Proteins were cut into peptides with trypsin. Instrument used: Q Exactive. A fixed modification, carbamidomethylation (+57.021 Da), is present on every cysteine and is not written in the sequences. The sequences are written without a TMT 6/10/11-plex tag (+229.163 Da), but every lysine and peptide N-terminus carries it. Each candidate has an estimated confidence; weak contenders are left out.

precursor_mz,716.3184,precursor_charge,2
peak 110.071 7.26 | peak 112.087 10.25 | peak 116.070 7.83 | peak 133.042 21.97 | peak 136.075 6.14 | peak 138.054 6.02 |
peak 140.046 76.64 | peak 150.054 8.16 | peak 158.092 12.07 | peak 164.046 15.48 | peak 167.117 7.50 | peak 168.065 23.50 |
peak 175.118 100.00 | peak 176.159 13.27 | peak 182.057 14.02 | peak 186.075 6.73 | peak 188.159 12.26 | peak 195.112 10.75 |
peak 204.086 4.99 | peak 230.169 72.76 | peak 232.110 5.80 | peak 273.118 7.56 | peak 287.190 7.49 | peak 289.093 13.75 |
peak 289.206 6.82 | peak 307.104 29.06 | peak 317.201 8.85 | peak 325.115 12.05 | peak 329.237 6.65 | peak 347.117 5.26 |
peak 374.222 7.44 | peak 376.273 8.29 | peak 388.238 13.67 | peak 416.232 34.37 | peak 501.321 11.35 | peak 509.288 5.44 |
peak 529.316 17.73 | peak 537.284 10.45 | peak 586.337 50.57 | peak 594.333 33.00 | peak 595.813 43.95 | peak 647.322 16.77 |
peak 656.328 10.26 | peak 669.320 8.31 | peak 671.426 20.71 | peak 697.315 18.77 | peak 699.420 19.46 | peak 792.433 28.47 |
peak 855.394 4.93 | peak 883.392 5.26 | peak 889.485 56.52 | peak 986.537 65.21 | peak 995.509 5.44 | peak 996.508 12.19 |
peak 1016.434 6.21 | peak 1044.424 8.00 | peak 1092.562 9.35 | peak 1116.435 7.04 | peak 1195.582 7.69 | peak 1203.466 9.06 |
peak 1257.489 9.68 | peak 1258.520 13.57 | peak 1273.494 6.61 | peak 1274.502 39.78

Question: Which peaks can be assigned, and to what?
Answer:
175.12 → y(1) +R
317.20 → b(1) +S
374.22 → b(2) +G
537.28 → b(3) +Y
697.32 → b(4) +C
883.39 → b(5) +W
158.09 → y(1)-17
273.12 → y(2)-17
289.21 → a(1)
509.29 → a(3)
669.32 → a(4)
855.39 → a(5)
112.09 → Imm-R-17
133.04 → Imm-C(cam)
136.08 → Imm-Y
230.17 → tag ion

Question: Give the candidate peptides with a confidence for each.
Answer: SGYCWCVDR
Confidence in the match: near certain, 99%

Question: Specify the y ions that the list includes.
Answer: y1.

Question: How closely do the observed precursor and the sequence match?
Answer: Calculation gives m/z 716.3210, hence an error of -3.6 ppm.

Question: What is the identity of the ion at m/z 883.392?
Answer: m/z 883.392 is assigned as b(5), that is, the first 5 residues (SGYCW), charge 1+.